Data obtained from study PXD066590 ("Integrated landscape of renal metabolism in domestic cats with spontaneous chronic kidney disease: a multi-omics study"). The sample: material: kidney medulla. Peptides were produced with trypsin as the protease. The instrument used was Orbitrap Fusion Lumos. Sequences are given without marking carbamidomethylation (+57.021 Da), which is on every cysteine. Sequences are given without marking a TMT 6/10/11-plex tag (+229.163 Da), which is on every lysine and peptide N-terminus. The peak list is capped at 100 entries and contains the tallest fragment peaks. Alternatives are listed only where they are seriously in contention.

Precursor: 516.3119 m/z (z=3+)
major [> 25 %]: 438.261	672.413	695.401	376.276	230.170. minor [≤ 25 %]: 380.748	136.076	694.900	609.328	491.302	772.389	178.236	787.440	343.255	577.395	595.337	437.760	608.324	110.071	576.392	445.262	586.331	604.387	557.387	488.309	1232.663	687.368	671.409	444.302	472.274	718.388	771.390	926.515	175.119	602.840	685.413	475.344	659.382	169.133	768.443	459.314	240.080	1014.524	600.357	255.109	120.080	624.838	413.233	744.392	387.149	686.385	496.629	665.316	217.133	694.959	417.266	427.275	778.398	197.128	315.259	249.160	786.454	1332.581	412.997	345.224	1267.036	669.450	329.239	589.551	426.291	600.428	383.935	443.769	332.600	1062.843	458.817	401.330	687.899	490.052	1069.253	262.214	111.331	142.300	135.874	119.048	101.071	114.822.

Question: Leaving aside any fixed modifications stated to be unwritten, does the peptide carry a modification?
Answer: Nope.

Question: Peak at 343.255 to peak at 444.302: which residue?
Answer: The gap amounts to 101.047; the matching residue is threonine (T) at residue mass 101.048.

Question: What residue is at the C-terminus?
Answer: Lysine [K].

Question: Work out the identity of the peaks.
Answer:
ion	m/z
y5^2+	438.261
b4	672.413
y1	376.276
whole tag	230.170
y4^2+	380.748
y2	491.302
b5	787.440
b1	343.255
b8^2+	586.331
y3	604.387
b3	557.387
b2	444.302
b6^2+	472.274
b6-NH3	926.515
y8^2+	602.840
a1	315.259
b2-H2O	426.291

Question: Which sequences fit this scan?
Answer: ITLDDRLDK - very strong, 99%